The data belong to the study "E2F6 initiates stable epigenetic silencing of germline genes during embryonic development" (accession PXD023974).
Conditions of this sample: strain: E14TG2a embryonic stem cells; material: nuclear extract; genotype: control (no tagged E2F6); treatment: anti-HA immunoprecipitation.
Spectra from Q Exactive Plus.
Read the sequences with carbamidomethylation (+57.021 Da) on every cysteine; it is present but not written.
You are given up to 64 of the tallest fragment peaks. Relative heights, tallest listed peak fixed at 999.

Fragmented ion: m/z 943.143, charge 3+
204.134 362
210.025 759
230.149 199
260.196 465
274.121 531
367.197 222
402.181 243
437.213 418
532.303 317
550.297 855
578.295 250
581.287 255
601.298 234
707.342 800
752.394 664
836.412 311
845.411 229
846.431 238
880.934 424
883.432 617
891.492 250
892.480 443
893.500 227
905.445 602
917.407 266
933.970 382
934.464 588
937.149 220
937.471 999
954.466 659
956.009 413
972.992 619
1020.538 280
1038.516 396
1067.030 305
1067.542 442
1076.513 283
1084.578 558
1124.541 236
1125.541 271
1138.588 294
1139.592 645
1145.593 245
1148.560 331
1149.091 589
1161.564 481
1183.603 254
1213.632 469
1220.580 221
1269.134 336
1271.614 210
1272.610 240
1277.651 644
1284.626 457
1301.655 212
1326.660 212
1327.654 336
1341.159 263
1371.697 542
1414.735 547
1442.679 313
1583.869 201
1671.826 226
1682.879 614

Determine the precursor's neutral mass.
A neutral mass of 2826.407 Da follows from (m/z − 1.00728) × 3.

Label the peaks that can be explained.
y2 +LK at 260.196 | y5 +SGQ at 532.303 | y7 +GY at 752.394 | y8 +M at 883.432 | y9 +A at 954.466 | y10 +L at 1067.542 | y11 +A at 1138.588 | y12 +Y at 1301.655 | y13 +L at 1414.735 | y17^2 at 956.009 | y18^2 +E at 1020.538 | y19^2 +K at 1084.578 | y20^2 +E at 1149.091 | y21^2 +E at 1213.632 | y22^2 +Q at 1277.651 | y23^3 +C at 905.445 | b2 +IC at 274.121 | b3 +Q at 402.181 | b7 at 917.407 | b9^2 +KR at 601.298 | b11^2 +PD at 707.342 | b13^2 +LY at 845.411 | b14^2 +A at 880.934 | b15^2 +L at 937.471 | b16^2 +A at 972.992 | b17^2 +M at 1038.516 | b18^2 +G at 1067.030 | b19^2 +Y at 1148.560 | b21^2 +SG at 1220.580 | b22^2 +Q at 1284.626 | b23^2 +L at 1341.159 | y22-17^2 at 1269.134 | b9-18 at 1183.603 | b13-18 at 1671.826 | b13-18^2 at 836.412 | precursor-18^3 at 937.149

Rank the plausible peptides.
ICQEEKEKRPDLYALAMGYSGQLK
Confidence: 99%
Alternatives: n/a